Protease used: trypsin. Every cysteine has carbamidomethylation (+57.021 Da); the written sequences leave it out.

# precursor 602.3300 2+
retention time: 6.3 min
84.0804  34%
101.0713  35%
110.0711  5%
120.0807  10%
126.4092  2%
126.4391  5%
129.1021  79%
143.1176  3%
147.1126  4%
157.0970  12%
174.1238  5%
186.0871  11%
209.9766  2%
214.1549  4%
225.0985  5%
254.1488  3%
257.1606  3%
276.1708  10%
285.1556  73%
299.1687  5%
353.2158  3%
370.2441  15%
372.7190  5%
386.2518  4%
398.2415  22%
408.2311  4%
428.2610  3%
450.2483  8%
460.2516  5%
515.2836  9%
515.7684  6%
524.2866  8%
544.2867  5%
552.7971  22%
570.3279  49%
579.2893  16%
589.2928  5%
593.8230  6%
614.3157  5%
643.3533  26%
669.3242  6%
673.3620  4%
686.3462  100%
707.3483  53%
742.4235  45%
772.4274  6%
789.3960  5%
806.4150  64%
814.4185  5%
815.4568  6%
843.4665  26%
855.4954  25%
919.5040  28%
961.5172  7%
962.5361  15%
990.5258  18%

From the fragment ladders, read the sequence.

The 2+ precursor ion, m/z 602.3300, has neutral mass 1202.645 Da.

y ions read from the C-terminal end; the starting point is water plus a proton (19.018):
y1 147.1126: +128.0948 = K
y3 450.2483: +303.1357 = a gap consistent with M(+15.99) + R
y4 579.2893: +129.0410 = E
y5 707.3483: +128.0590 = Q
y6 806.4150: +99.0667 = V
y7 919.5040: +113.0890 = L/I
Last y ion to whole peptide (MH+): 284.15 = a gap consistent with Q + R

b ladder from the N-terminus, baseline proton = 1.007:
b ion 157.0970: +156.0897 = a gap consistent with R, or G + V
b ion 285.1556: +128.0586 = Q
b ion 398.2415: +113.0859 = L/I

What the steps support is [156.0897 Da]QLVQE[303.1357 Da]K; they leave the rest open. Each L may be isoleucine.

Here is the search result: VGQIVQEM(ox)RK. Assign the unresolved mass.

VG weighs 156.090, for the gap of 156.0897.
M(ox)R weighs 303.137, for the gap of 303.1357.
Peptide mass: 1202.644 Da (calculated).

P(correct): 99%
Annotation: 147.1126 y_1 +K | 450.2483 y_3 +M(ox)R | 579.2893 y_4 +E | 707.3483 y_5 +Q | 806.4150 y_6 +V | 919.5040 y_7 +I | 460.2516 y_7 2+ | 524.2866 y_8 2+ +Q | 552.7971 y_9 2+ +G | 157.0970 b_2 +VG | 285.1556 b_3 +Q | 398.2415 b_4 +I | 386.2518 y_3-CH4SO | 643.3533 y_5-CH4SO | 742.4235 y_6-CH4SO | 789.3960 y_6-NH3 | 515.2836 y_8-H2O 2+ | 515.7684 y_8-NH3 2+ | 544.2867 y_9-NH3 2+ | 129.1021 a_2 | 257.1606 a_3 | 370.2441 a_4 | 570.3279 precursor-CH4SO 2+ | 593.8230 precursor-NH3 2+ | 186.0871 int GQ | 299.1687 int GQI | 84.0804 imm. K-NH3 | 101.0713 imm. Q
Probably co-isolated: RKETSAVAFKPSSNGPK (3+, m/z 602.00): 589.2928 y_6 | 673.3620 b_6 | 686.3462 y_7 | 772.4274 b_7 | 843.4665 b_8